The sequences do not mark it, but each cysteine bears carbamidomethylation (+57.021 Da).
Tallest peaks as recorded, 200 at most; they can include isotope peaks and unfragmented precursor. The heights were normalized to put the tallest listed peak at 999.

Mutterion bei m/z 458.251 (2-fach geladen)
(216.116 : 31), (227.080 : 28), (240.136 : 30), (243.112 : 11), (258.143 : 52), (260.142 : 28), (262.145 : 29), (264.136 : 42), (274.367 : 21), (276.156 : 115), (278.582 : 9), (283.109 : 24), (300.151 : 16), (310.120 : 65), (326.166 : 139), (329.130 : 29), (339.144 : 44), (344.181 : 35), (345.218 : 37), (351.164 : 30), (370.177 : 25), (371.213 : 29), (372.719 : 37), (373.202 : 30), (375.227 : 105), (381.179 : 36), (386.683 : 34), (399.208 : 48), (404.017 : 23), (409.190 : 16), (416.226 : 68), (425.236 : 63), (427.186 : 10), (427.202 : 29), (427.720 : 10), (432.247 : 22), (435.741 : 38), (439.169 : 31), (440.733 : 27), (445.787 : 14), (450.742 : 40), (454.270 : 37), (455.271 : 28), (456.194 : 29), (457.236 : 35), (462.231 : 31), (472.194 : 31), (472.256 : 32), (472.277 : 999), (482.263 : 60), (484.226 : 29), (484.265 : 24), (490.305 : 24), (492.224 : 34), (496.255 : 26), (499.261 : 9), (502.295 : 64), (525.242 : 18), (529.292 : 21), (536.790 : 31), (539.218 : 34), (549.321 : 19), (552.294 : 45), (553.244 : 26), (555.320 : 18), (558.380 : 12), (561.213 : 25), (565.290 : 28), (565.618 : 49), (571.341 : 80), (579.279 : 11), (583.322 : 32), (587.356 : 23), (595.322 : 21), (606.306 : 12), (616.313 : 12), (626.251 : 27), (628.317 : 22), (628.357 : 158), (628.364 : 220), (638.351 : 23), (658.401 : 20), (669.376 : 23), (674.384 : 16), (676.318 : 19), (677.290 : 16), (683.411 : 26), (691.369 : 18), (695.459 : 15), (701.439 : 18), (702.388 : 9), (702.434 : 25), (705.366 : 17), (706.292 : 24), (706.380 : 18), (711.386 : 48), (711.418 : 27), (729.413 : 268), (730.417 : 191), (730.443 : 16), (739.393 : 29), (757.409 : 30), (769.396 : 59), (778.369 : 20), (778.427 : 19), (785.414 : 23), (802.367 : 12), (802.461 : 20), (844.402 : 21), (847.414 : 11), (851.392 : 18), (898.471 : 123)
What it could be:
1. WTGVPVEK (very high)
Modifications: none; Elemental formula: C43H66N10O12; Intensity explained: 42%; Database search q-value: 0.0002; From protein: Chaperone protein ClpB (clpB, Q9A9T4); Location: 541-548
Fragment matches: 472.277: y4; 729.413: y7; 628.364: y6; 730.417: y7 M+1; 276.156: y2; 375.227: y3; 571.341: y5; 769.396: b7; 258.143: y2-18; 454.270: y4-18; 260.142: a2; 711.418: y7-18

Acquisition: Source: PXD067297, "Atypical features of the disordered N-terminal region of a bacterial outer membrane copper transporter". Sample: Caulobacter vibrioides NA1000. Recorded for this sample: strain: NA1000; medium: PYE. The enzyme used for digestion was trypsin. The instrument in this experiment was timsTOF Pro.